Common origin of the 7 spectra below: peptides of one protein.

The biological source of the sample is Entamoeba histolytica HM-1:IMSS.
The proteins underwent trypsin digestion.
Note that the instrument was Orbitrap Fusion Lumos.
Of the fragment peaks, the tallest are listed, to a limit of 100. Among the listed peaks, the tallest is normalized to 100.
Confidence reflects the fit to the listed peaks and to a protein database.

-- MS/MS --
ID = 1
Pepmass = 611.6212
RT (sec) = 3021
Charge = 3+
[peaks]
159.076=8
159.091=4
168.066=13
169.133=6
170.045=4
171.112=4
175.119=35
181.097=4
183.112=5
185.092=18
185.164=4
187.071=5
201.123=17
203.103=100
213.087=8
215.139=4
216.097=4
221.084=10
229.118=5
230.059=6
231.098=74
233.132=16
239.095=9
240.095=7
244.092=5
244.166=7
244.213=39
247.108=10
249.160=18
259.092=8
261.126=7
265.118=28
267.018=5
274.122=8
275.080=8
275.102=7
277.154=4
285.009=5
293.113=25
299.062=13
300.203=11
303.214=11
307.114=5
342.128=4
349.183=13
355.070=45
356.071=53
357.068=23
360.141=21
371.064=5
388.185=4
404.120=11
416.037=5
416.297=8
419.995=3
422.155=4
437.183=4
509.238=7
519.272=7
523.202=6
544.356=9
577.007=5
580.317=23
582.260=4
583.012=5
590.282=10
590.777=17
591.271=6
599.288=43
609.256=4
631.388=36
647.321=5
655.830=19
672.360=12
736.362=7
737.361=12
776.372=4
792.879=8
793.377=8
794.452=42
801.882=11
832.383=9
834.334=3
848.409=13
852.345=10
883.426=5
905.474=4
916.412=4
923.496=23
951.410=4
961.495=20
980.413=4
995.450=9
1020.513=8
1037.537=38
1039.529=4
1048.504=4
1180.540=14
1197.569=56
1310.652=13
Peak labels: 175.119 = y1 +R, 303.214 = y2 +K, 416.297 = y3 +L, 544.356 = y4 +Q, 631.388 = y5 +S, 794.452 = y6 +Y, 923.496 = y7 +E, 1037.537 = y8 +N, 519.272 = y8^2, 1197.569 = y9 +C[Carbamidomethyl], 599.288 = y9^2, 1310.652 = y10 +I, 655.830 = y10^2, 737.361 = y11^2 +Y, 801.882 = y12^2 +E, 231.098 = b2 +TE, 360.141 = b3 +E, 523.202 = b4 +Y, 1020.513 = y8-NH3, 1180.540 = y9-NH3, 590.282 = y9-H2O^2, 590.777 = y9-NH3^2, 647.321 = y10-NH3^2, 792.879 = y12-H2O^2, 213.087 = b2-H2O, 342.128 = b3-H2O, 203.103 = a2, 216.097 = internal-SQ, 244.092 = internal-NE, 249.160 = internal-YI-CO, 259.092 = internal-EE, 265.118 = internal-EY-CO, 274.122 = internal-IC[Carbamidomethyl], 275.080 = internal-C[Carbamidomethyl]N, 275.102 = internal-EY-H2O, 277.154 = internal-YI, 293.113 = internal-EY, 404.120 = internal-C[Carbamidomethyl]NE, 422.155 = internal-EEY, 437.183 = internal-YIC[Carbamidomethyl], 793.377 = y12-H2O^2 13C
Assignment: TEEYIC[Carbamidomethyl]NEYSQLKR
Confidence: confident

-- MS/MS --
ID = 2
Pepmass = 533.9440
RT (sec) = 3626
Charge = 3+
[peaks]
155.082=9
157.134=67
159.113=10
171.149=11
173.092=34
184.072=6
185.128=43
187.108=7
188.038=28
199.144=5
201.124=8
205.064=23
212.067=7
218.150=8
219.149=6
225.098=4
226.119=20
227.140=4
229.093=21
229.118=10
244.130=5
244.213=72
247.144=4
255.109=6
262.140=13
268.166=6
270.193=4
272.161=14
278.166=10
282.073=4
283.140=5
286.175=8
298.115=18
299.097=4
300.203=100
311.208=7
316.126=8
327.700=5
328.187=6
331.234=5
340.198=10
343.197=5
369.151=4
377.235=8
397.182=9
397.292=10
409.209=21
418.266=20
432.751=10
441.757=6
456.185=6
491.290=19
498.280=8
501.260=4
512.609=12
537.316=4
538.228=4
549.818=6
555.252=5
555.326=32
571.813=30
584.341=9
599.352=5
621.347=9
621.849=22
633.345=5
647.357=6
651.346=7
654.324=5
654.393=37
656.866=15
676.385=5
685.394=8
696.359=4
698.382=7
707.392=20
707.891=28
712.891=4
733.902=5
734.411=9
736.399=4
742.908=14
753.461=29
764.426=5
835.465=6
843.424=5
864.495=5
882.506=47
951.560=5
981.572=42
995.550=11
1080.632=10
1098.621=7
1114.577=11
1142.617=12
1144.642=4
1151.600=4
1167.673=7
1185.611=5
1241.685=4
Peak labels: 218.150 = y2 +AK, 331.234 = y3 +L, 418.266 = y4 +S, 555.326 = y5 +H, 278.166 = y5^2, 654.393 = y6 +V, 327.700 = y6^2, 753.461 = y7 +V, 377.235 = y7^2, 882.506 = y8 +E, 441.757 = y8^2, 981.572 = y9 +V, 491.290 = y9^2, 1080.632 = y10 +V, 1167.673 = y11 +S, 584.341 = y11^2, 698.382 = y13^2 +NN, 205.064 = b2 +GM[Oxidation], 201.124 = y2-NH3, 537.316 = y5-H2O, 864.495 = y8-H2O, 432.751 = y8-H2O^2, 255.109 = b3-CH4SO, 369.151 = b4-CH4SO, 456.185 = b5-CH4SO, 555.252 = b6-CH4SO, 654.324 = b7-CH4SO, 512.609 = parent-CH4SO^3, 268.166 = internal-SVV-H2O, 272.161 = internal-SLA, 286.175 = internal-SVV, 298.115 = internal-NNS-H2O, 316.126 = internal-NNS, 328.187 = internal-VVE
Assignment: GM[Oxidation]NNSVVEVVHSLAK
Confidence: confident

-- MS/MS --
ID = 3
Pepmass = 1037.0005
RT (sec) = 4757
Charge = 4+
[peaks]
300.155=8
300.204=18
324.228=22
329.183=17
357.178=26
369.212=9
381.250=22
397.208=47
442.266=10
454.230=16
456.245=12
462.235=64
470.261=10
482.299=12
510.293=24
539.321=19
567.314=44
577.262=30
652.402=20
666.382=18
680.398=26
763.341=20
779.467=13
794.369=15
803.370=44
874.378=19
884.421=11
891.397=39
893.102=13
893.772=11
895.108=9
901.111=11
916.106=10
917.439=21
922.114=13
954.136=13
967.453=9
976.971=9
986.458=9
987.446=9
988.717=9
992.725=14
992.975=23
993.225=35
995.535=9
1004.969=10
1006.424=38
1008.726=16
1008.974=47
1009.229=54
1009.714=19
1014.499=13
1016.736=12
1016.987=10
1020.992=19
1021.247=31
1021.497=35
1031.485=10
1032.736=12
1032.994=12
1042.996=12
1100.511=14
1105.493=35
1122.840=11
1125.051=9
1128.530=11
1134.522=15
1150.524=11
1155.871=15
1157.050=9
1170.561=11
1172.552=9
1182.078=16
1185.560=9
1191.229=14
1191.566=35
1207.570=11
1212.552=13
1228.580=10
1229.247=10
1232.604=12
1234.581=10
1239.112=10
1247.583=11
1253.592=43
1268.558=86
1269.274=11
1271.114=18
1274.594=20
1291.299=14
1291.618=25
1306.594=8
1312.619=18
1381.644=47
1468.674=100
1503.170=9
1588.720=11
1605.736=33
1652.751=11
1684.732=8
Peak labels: 462.235 = y3 +WEK, 577.262 = y4 +D, 763.341 = y5 +W, 891.397 = y6 +Q, 1006.424 = y7 +D, 1105.493 = y8 +V, 1268.558 = y9 +Y, 1381.644 = y10 +I, 1468.674 = y11 +S, 1605.736 = y12 +H, 803.370 = y12^2, 1122.840 = y27^3, 1155.871 = y28^3 +V, 1274.594 = y32^3, 1008.726 = y34^4 +PI, 324.228 = b3 +IPI, 381.250 = b4 +G, 510.293 = b5 +E, 567.314 = b6 +G, 680.398 = b7 +I, 779.467 = b8 +V, 995.535 = b10 +TD, 1042.996 = b19^2, 1157.050 = b21^2 +LD, 893.102 = b24^3 +NIH, 922.114 = b25^3 +S, 1228.580 = b32^3, 874.378 = y6-NH3, 1588.720 = y12-NH3, 794.369 = y12-H2O^2, 976.971 = b18-NH3^2, 482.299 = a5, 539.321 = a6, 652.402 = a7, 1020.992 = parent-CH4SO^4, 1032.736 = parent-NH3^4, 300.155 = internal-IGE, 357.178 = internal-IGEG, 397.208 = internal-PIGE, 454.230 = internal-PIGEG, 456.245 = internal-LDNI, 1008.974 = y34^4 13C, 1009.229 = y34^4 13C2, 1021.247 = parent-CH4SO^4 13C, 1021.497 = parent-CH4SO^4 13C2, 1032.994 = parent-NH3^4 13C
Assignment: IPIGEGIVTDM[Oxidation]NAIRPM[Oxidation]EDLDNIHSIYVDQWDWEK
Confidence: confident

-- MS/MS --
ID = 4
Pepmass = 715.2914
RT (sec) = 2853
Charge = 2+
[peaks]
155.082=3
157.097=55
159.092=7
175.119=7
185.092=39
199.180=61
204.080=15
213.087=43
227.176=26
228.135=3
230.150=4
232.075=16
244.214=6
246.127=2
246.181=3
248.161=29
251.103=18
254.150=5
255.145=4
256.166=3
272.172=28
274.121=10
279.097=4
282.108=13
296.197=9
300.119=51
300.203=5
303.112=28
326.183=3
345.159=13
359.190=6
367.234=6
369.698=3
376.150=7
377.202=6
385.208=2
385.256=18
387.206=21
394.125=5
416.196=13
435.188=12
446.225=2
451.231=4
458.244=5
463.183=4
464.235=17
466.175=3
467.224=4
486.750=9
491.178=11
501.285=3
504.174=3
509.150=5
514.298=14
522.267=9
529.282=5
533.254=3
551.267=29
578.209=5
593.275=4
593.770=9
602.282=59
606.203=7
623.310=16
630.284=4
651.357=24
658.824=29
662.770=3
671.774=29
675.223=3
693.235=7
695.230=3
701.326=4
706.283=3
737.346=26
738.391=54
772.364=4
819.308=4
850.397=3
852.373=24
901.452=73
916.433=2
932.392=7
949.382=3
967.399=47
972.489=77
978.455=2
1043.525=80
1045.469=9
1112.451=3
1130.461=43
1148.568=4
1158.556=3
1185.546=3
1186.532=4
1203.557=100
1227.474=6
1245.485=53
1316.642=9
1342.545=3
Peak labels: 248.161 = y2 +TK, 377.202 = y3 +E, 464.235 = y4 +S, 551.267 = y5 +S, 737.346 = y6 +W, 852.373 = y7 +D, 967.399 = y8 +D, 1130.461 = y9 +Y, 1245.485 = y10 +D, 1342.545 = y11 +P, 671.774 = y11^2, 185.092 = b2 +SP, 300.119 = b3 +D, 463.183 = b4 +Y, 578.209 = b5 +D, 693.235 = b6 +D, 230.150 = y2-H2O, 359.190 = y3-H2O, 446.225 = y4-H2O, 533.254 = y5-H2O, 949.382 = y8-H2O, 1112.451 = y9-H2O, 1227.474 = y10-H2O, 662.770 = y11-H2O^2, 282.108 = b3-H2O, 675.223 = b6-H2O, 157.097 = a2, 435.188 = a4, 706.283 = parent-H2O^2, 376.150 = internal-PDY, 394.125 = internal-DYD, 491.178 = internal-PDYD, 504.174 = internal-DDWS, 509.150 = internal-DYDD, 606.203 = internal-PDYDD, 159.092 = immonium W
Assignment: SPDYDDWSSETK
Confidence: confident
Another precursor seems to contribute: ILC[Carbamidomethyl]AAYSHELPR (2+, m/z 715.37): 175.119 = y1, 227.176 = b2, 272.172 = y2, 385.256 = y3, 387.206 = b3, 458.244 = b4, 514.298 = y4, 529.282 = b5, 651.357 = y5, 738.391 = y6, 901.452 = y7, 916.433 = b8, 972.489 = y8, 1043.525 = y9, 1158.556 = b10, 1203.557 = y10, 1316.642 = y11

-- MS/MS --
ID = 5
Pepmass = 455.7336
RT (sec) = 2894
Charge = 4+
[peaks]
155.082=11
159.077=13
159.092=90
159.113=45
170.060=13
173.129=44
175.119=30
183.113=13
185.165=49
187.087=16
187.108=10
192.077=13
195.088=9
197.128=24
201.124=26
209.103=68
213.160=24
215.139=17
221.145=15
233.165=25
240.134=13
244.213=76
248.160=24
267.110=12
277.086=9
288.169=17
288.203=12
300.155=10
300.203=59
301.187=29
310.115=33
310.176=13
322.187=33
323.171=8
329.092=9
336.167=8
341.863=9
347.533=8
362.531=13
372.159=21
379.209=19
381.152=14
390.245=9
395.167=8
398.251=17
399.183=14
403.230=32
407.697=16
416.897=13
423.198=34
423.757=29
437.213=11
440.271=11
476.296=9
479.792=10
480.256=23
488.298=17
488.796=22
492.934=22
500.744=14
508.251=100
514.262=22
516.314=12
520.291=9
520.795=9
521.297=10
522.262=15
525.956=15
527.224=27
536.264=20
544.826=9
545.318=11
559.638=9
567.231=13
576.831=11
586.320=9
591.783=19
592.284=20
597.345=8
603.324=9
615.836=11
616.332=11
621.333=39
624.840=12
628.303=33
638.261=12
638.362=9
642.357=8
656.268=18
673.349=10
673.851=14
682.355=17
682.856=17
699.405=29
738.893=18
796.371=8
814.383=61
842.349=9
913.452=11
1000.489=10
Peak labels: 248.160 = y2 +TK, 514.262 = y4 +HE, 628.303 = y5 +N, 814.383 = y6 +W, 407.697 = y6^2, 913.452 = y7 +V, 1000.489 = y8 +S, 500.744 = y8^2, 536.264 = y9^2 +A, 209.103 = b2 +AH, 322.187 = b3 +I, 379.209 = b4 +G, 508.251 = b5 +E, 621.333 = b6 +I, 796.371 = y6-H2O, 399.183 = y6-NH3^2, 591.783 = y10-NH3^2, 603.324 = b6-H2O, 480.256 = a5, 300.155 = internal-IGE, 381.152 = internal-NHE, 437.213 = internal-HIGE, 567.231 = internal-WNHE, 159.092 = immonium W, 592.284 = y10-NH3^2 13C
Assignment: AHIGEIQASVWNHETK
Confidence: confident

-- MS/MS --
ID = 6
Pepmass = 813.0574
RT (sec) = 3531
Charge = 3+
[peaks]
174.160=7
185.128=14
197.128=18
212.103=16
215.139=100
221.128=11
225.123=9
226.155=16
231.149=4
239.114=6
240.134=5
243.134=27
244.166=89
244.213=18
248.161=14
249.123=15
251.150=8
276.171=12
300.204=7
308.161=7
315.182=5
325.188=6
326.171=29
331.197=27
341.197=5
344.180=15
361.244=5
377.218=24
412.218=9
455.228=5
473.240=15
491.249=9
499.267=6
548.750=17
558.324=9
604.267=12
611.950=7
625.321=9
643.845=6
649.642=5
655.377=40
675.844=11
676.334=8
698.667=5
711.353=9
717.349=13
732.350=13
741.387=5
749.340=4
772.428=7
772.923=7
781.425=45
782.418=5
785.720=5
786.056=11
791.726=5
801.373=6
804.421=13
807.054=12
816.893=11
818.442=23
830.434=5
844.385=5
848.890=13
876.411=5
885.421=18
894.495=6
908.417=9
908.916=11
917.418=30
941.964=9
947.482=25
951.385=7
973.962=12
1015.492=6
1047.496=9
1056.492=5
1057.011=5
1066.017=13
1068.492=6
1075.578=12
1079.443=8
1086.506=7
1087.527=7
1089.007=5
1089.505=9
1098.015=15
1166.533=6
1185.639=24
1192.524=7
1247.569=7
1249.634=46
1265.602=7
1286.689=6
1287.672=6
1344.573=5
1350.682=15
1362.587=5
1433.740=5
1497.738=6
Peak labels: 244.166 = y2 +PK, 331.197 = y3 +S, 558.324 = y5 +NL, 655.377 = y6 +P, 818.442 = y7 +Y, 947.482 = y8 +E, 1075.578 = y9 +K, 676.334 = y11^2 +M[Oxidation]E, 848.890 = y14^2 +TED, 917.418 = y15^2 +H, 973.962 = y16^2 +L, 1047.496 = y17^2 +F, 698.667 = y17^3, 1098.015 = y18^2 +T, 732.350 = y18^3, 243.134 = b2 +EI, 344.180 = b3 +T, 491.249 = b4 +F, 741.387 = b6 +LH, 1086.506 = b9 +TED, 1362.587 = b11 +M[Oxidation]E, 226.155 = y2-H2O, 816.893 = y14-CH4SO^2, 885.421 = y15-CH4SO^2, 908.417 = y15-H2O^2, 941.964 = y16-CH4SO^2, 1015.492 = y17-CH4SO^2, 1066.017 = y18-CH4SO^2, 1089.505 = y18-NH3^2, 225.123 = b2-H2O, 326.171 = b3-H2O, 473.240 = b4-H2O, 1068.492 = b9-H2O, 1344.573 = b11-H2O, 215.139 = a2, 791.726 = parent-CH4SO^3, 807.054 = parent-H2O^3, 212.103 = internal-PN, 221.128 = internal-TF-CO, 239.114 = internal-HT, 249.123 = internal-TF, 251.150 = internal-LH, 325.188 = internal-PNL, 412.218 = internal-PNLS, 499.267 = internal-TFLH, 908.916 = y15-H2O^2 13C
Assignment: EITFLHTEDM[Oxidation]EKEYPNLSPK
Confidence: confident
Another precursor seems to contribute: KFTPEEISSM[Oxidation]VLTK (2+, m/z 813.43): 248.161 = y2, 276.171 = b2, 361.244 = y3, 377.218 = b3, 894.495 = y8, 1166.533 = b10, 1249.634 = y11, 1265.602 = b11, 1350.682 = y12

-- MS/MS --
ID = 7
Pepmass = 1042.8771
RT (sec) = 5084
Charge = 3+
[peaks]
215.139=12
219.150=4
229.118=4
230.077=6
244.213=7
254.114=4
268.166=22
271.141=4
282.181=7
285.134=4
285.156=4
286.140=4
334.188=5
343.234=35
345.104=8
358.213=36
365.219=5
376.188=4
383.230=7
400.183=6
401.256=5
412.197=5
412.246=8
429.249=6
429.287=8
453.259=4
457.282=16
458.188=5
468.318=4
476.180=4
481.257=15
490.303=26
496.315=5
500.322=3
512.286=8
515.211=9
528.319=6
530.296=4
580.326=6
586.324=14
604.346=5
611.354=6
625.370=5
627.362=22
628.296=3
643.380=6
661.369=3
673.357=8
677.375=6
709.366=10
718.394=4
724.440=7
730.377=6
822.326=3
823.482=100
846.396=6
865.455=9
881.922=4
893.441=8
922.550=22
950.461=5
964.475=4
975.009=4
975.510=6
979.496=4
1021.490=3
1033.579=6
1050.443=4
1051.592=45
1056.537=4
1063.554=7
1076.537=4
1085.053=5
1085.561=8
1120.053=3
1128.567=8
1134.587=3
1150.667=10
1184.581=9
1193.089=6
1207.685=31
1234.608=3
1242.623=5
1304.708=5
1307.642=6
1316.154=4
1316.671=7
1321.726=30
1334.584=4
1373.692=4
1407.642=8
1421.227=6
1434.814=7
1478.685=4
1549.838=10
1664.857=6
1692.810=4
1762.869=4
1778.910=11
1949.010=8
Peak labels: 343.234 = y3 +PVK, 490.303 = y4 +F, 627.362 = y5 +H, 823.482 = y7 +PV, 412.246 = y7^2, 922.550 = y8 +V, 1051.592 = y9 +E, 1150.667 = y10 +V, 1207.685 = y11 +G, 604.346 = y11^2, 1321.726 = y12 +N, 661.369 = y12^2, 1434.814 = y13 +L, 1549.838 = y14 +D, 1664.857 = y15 +D, 1778.910 = y16 +N, 1949.010 = y18 +GL, 975.009 = y18^2, 1056.537 = y19^2 +Y, 1085.053 = y20^2 +G, 1128.567 = y21^2 +S, 1193.089 = y22^2 +E, 1242.623 = y23^2 +V, 1316.154 = y24^2 +F, 1421.227 = y26^2 +PL, 215.139 = b2 +IT, 383.230 = b4 +AP, 496.315 = b5 +L, 643.380 = b6 +F, 1692.810 = b16, 1033.579 = y9-H2O, 1304.708 = y12-NH3, 1076.537 = y20-NH3^2, 1120.053 = y21-NH3^2, 1184.581 = y22-NH3^2, 1307.642 = y24-NH3^2, 268.166 = b3-H2O, 365.219 = b4-H2O, 625.370 = b6-H2O, 724.440 = b7-H2O, 468.318 = a5, 229.118 = internal-VE, 230.077 = internal-ND, 271.141 = internal-NGV, 282.181 = internal-APL, 285.134 = internal-HF, 285.156 = internal-GLN, 286.140 = internal-GVE, 334.188 = internal-PVH, 345.104 = internal-NDD, 358.213 = internal-PLF, 376.188 = internal-FVE, 400.183 = internal-GLND, 429.249 = internal-APLF, 457.282 = internal-PLFV, 458.188 = internal-LNDD, 481.257 = internal-PVHF, 586.324 = internal-PLFVE, 673.357 = internal-PLFVES, 677.375 = internal-PVHFPV, 975.510 = y18^2 13C, 1085.561 = y20^2 13C
Assignment: ITAPLFVESGYGLNDDLNGVEVPVHFPVK
Confidence: confident

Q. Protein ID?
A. Aspartate--ammonia ligase, putative (EHI_148470, C4LT17).

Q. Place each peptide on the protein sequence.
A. ITAPLFVESGYGLNDDLNGVEVPVHFPVK (42-70), GMNNSVVEVVHSLAK (71-85), IPIGEGIVTDMNAIRPMEDLDNIHSIYVDQWDWEK (96-130), TEEYICNEYSQLKR (156-169), EITFLHTEDMEKEYPNLSPK (174-193), SPDYDDWSSETK (226-237), AHIGEIQASVWNHETK (319-334).

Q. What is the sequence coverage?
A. The protein has 345 residues and they cover 141 of them (41%).